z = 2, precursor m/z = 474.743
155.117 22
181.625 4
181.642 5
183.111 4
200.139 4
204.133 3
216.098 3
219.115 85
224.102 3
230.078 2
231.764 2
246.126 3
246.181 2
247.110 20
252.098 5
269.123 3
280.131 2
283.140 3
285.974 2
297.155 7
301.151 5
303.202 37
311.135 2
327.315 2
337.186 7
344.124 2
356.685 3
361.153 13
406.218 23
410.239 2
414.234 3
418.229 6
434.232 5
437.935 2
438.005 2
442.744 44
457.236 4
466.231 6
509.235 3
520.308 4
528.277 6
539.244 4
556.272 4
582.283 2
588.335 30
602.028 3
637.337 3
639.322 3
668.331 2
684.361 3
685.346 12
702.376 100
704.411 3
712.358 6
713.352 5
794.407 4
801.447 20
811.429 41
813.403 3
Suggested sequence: M[Oxidation]VNLGDGVK, very strong
Molecular formula: C39H69N11O14S
Theoretical neutral mass: 947.4746 Da
Bond coverage: 6 of 8
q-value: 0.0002
Protein's organism: Saccharomyces cerevisiae
Measured neutral mass: 947.471 Da
Marked peaks:
155.117 22 unknown
181.625 4 unknown
181.642 5 unknown
183.111 4 b2-CH4SO
200.139 4 unknown
204.133 3 unknown
216.098 3 unknown
219.115 85 a2
224.102 3 unknown
230.078 2 int. GDG
231.764 2 unknown
246.126 3 unknown
246.181 2 y2
247.110 20 b2
252.098 5 unknown
269.123 3 unknown
280.131 2 unknown
283.140 3 unknown
285.974 2 unknown
297.155 7 b3-CH4SO
301.151 5 unknown
303.202 37 y3
311.135 2 unknown
327.315 2 unknown
337.186 7 unknown
344.124 2 b3-NH3
356.685 3 unknown
361.153 13 b3
406.218 23 unknown
410.239 2 b4-CH4SO
414.234 3 unknown
418.229 6 y4
434.232 5 unknown
437.935 2 unknown
438.005 2 unknown
442.744 44 precursor-CH4SO 2+
457.236 4 y5-H2O
466.231 6 precursor-NH3 2+
509.235 3 unknown
520.308 4 unknown
528.277 6 unknown
539.244 4 unknown
556.272 4 unknown
582.283 2 unknown
588.335 30 y6
602.028 3 unknown
637.337 3 unknown
639.322 3 unknown
668.331 2 unknown
684.361 3 y7-H2O
685.346 12 y7-NH3
702.376 100 y7
704.411 3 unknown
712.358 6 unknown
713.352 5 unknown
794.407 4 unknown
801.447 20 y8
811.429 41 unknown
813.403 3 unknown

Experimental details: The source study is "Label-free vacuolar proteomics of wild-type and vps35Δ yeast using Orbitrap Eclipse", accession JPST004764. Organism of origin: Saccharomyces cerevisiae. Experimental condition: strain: BY4741; material: isolated vacuoles; genotype: wild type; time: stationary phase. Digestion protease: trypsin. Instrument = Orbitrap Eclipse; fragmentation = HCD.